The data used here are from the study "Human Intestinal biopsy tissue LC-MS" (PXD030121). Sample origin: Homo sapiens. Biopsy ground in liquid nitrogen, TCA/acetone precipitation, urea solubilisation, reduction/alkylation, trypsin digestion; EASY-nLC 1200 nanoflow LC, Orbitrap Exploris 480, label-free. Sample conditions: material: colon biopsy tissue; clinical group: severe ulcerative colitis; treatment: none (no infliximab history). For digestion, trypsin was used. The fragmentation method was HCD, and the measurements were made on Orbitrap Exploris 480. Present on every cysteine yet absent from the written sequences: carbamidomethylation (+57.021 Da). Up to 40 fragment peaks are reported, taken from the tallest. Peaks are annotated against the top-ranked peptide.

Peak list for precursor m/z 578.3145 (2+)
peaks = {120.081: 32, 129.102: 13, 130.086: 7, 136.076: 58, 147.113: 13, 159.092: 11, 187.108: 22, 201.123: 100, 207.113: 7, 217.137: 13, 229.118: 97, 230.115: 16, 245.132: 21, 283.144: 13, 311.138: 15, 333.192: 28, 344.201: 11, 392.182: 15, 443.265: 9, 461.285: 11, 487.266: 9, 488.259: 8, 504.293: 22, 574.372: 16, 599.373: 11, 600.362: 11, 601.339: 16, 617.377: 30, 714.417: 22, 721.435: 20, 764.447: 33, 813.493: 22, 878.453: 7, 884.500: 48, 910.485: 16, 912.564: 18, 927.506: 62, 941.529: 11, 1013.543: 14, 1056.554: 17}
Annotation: 147.113 = y1; 333.192 = y2; 504.293 = y3; 617.377 = y4; 764.447 = y5; 927.506 = y6; 1056.554 = y7; 229.118 = b2; 392.182 = b3; 129.102 = y1-H2O; 130.086 = y1-NH3; 487.266 = y3-NH3; 910.485 = y6-NH3; 201.123 = a2; 283.144 = internal YF-CO; 311.138 = internal YF; 120.081 = F immonium; 136.076 = Y immonium; 159.092 = W immonium
Candidate sequences:
- VEYFLK(+43.01)WK [fairly confident, 90%]
PTMs: carbamylation on K6; Elemental formula: C58H82N12O13; Theoretical neutral mass: 1154.6124 Da; Matched intensity: 64%; Cleavages seen: 7 of 7; Protein's organism: Homo sapiens; Residues the ladder does not order: none